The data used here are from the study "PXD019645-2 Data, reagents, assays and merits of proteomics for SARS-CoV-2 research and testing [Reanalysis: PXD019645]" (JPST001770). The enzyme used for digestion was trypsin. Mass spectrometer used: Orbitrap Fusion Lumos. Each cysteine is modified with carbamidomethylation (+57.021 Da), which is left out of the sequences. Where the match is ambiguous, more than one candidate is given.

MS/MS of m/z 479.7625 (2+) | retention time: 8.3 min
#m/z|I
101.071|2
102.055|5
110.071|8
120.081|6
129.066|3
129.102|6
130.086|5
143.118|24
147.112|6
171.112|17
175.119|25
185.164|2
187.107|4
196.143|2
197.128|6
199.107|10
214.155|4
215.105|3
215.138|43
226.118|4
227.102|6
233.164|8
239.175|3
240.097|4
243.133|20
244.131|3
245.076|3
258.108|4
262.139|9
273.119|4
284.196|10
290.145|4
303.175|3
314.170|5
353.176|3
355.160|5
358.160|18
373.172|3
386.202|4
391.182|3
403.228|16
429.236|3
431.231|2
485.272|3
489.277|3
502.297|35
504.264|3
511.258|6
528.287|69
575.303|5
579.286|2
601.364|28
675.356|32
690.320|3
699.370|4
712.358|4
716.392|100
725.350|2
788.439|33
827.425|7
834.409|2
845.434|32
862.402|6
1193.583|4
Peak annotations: y1+ +R at 175.119 | y2+ +D at 290.145 | y3+ +I at 403.228 | y4+ +V at 502.297 | y5+ +V at 601.364 | y6+ +D at 716.392 | y7+ +E at 845.434 | b2+ +LE at 243.133 | b3+ +D at 358.160 | y2-NH3+ at 273.119 | y3-NH3+ at 386.202 | y4-NH3+ at 485.272 | y6-NH3+ at 699.370 | y7-H2O+ at 827.425 | a2+ at 215.138 | internal ED at 245.076 | internal DVV at 314.170 | imm(E) at 102.055
Candidates, best first:
1. LEDVVIDR (99%)
Molecular formula: C41H71N11O15
Calculated monoisotopic mass: 957.5131 Da
Explained intensity: 50%
Backbone bonds with an ion: 7 of 7
Observed mass: 957.510 Da